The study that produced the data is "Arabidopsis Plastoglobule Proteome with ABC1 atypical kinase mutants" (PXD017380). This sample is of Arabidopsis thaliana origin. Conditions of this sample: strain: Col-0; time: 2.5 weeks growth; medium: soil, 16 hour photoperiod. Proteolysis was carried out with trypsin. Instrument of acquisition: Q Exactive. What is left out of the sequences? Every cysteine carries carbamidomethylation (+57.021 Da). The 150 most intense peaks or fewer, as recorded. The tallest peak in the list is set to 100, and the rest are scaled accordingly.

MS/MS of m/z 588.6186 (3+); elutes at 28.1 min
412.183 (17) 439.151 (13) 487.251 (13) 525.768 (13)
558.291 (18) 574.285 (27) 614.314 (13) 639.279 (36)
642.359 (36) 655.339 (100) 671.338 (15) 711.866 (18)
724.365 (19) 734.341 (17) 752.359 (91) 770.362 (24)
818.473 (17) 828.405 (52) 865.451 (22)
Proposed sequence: LSHEGDLLEDPANEPK
Match confidence: 90%
PTMs: none
Molecular formula: C75H118N20O29
Monoisotopic mass: 1762.8374 Da
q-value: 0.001
Precursor neutral mass: 1762.834 Da
Order not shown by the fragments: L1-D6, N13-K16
Identified fragments:
412.183,int. PANE
487.251,y4
558.291,y5
639.279,b6
655.339,y6
724.365,a7
734.341,b7-H2O
752.359,b7
770.362,y7
865.451,b8